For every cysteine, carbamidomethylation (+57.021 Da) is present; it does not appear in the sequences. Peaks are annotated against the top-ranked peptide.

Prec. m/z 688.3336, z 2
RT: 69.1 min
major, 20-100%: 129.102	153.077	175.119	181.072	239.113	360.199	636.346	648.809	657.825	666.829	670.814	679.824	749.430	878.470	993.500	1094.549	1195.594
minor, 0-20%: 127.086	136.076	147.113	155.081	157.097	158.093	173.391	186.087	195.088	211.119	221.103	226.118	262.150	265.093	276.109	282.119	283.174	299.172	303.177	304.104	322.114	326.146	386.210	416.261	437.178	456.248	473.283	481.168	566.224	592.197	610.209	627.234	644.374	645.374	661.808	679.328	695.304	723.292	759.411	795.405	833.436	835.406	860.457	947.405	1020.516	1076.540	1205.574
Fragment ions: 175.119 y1, 303.177 y2, 360.199 y3, 473.283 y4, 636.346 y5, 749.430 y6, 878.470 y7, 993.500 y8, 1094.549 y9, 1195.594 y10, 181.072 b1, 282.119 b2, 627.234 b5, 158.093 y1-NH3, 860.457 y7-H2O, 1076.540 y9-H2O, 153.077 a1, 679.328 precursor-H2O^2+, 679.824 precursor-NH3^2+, 186.087 internal-GQ, 299.172 internal-LGQ, 136.076 immonium Y
Rank 1: (carb)-HTTDEIYLGQR (highly likely, 90%)
Mods: carbamylation on the N-terminus
Monoisotopic mass: 1374.6528 Da
Precursor mass error: -0.1 ppm
Share of listed intensity explained: 47%
Backbone bonds with an ion: 10 of 10
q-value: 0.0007
Precursor neutral mass: 1374.653 Da
Residues whose order the peaks leave open: none

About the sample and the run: Experimental condition: organism: human gut microbiota; material: fecal microbes (stool). Cleaved with trypsin. Precursors were fragmented using HCD; instrument: Orbitrap Fusion.